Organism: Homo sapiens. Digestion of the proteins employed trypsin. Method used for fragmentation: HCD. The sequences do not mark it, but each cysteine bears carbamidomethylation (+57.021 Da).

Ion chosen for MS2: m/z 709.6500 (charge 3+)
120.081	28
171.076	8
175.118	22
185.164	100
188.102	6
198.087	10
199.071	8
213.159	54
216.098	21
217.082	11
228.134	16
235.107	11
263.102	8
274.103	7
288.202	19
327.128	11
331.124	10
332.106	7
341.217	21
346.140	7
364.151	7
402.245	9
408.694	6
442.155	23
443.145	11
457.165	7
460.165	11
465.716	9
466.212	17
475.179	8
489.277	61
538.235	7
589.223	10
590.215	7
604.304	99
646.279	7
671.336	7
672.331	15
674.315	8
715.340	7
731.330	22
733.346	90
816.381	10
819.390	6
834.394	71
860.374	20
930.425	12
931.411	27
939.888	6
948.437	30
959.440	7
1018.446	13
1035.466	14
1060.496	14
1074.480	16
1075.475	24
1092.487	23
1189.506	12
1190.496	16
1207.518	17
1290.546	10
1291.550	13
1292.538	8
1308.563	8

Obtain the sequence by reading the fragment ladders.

Neutral precursor mass: 2125.928 Da, from m/z 709.6500 at charge 3+.

y-ion series, C-terminus onward, starting at 19.018 (water plus a proton):
y1 175.118: +156.100 = R
y2 288.202: +113.084 = L/I
y3 402.245: +114.043 = N
y4 489.277: +87.032 = S
y5 604.304: +115.027 = D
y6 733.346: +129.042 = E
y7 834.394: +101.048 = T
y8 948.437: +114.043 = N
y ion 1207.518: +259.081 = a gap that could be C(+57.02) + V, or M + Q
y ion 1308.563: +101.045 = T
Gap from the last y ion to MH+: 818.37 = an unread stretch

Start at 1.007 (a proton) and follow the b series from the N-terminus:
b2 213.159: +212.152 = a gap that could be L/I + V
b3 341.217: +128.058 = Q
b ion 819.390: +478.173 = an unread stretch
b ion 1035.466: +216.076 = a gap that could be D + T, or E + S
b ion 1092.487: +57.021 = G

The complement of y 1207.518 lies 115.04 from b 1035.466: D
The complement of y 948.437 lies 87.02 from b 1092.487: S

Together the steps give [212.152]Q[478.173]TDGSNTEDSNLR, with each open stretch written as its mass. Any L could be I.

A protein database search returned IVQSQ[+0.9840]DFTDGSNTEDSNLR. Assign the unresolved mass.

IV weighs 212.152, for the gap of 212.152.
SQ[+0.9840]DF weighs 478.170, for the gap of 478.173.
Peptide mass: 2125.940 Da (calculated).

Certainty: 85%
Lower-ranked matches: IVQSQDFTDGSNTEDSNLR picked at isotope +1 10%; IVQ[+0.9840]SQDFTDGSNTEDSNLR 5%
Peaks accounted for under the best match:
ion	m/z
imm(F)	120.081
y1	175.118
a2	185.164
internal-QS-CO	188.102
internal-QS-H2O	198.087
internal-SQ[+0.9840]-H2O	199.071
b2	213.159
internal-QS	216.098
internal-SQ[+0.9840]	217.082
internal-VQ	228.134
internal-DF-CO	235.107
internal-DF	263.102
internal-TDG	274.103
y2	288.202
internal-SQ[+0.9840]D	332.106
b3	341.217
internal-DFT-H2O	346.140
internal-DFT	364.151
y3	402.245
y7-H2O²⁺	408.694
internal-QSQ[+0.9840]D	460.165
y8-H2O²⁺	465.716
y8-NH3²⁺	466.212
y4	489.277
y10-NH3²⁺	538.235
y5	604.304
y6-H2O	715.340
y6	733.346
y7-H2O	816.381
b7	819.390
y7	834.394
y8-H2O	930.425
y8-NH3	931.411
y8	948.437
b9	1035.466
b10-H2O	1074.480
b10	1092.487
y11-H2O	1189.506
y11-NH3	1190.496
y11	1207.518
y12-H2O	1290.546
y12-H2O M+1	1291.550
y12	1308.563